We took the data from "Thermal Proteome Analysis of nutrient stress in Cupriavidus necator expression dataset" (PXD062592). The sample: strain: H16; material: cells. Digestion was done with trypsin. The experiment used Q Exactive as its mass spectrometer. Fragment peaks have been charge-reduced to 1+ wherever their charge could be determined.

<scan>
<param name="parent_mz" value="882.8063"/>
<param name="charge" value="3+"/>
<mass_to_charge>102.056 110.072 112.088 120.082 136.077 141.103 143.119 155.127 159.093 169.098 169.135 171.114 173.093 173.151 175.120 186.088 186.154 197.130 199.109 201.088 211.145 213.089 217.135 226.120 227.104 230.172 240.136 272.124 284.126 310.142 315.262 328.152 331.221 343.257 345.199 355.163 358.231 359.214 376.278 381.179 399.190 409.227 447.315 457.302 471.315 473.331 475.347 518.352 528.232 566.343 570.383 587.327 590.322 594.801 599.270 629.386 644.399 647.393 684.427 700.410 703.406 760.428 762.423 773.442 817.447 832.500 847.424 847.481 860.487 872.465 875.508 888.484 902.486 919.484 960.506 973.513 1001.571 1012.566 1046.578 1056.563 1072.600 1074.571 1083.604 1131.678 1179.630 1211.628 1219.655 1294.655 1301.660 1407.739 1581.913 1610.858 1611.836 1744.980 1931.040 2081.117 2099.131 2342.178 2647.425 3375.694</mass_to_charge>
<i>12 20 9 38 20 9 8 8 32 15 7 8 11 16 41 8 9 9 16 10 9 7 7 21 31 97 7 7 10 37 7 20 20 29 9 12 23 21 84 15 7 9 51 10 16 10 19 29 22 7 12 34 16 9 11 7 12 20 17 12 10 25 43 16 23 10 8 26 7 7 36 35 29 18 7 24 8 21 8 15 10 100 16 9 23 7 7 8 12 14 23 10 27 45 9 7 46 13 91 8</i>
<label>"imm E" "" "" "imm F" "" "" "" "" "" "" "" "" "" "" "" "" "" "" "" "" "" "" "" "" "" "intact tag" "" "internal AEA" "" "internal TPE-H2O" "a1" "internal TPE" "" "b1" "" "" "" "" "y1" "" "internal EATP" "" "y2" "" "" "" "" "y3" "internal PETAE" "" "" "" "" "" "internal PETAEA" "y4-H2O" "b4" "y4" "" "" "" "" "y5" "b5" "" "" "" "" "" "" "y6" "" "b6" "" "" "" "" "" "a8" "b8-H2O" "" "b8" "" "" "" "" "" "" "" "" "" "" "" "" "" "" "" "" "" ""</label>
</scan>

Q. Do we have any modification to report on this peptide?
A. Yes. To be listed: a TMT 6/10/11-plex tag on the N-terminus and a TMT 6/10/11-plex tag on K21.

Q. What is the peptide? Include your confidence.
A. [+229.1629]-LPGFEEATPETAEAVLDEAAK[+229.1629] (99%)

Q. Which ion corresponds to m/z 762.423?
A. For m/z 762.423, the assignment is y5: the last 5 residues (DEAAK), charge 1+.

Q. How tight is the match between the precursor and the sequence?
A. We calculate m/z 882.8020, so the error is +4.9 ppm.

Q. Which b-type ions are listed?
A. b1, b4, b5, b6 and b8.

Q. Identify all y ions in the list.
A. y1, y2, y3, y4, y5 and y6.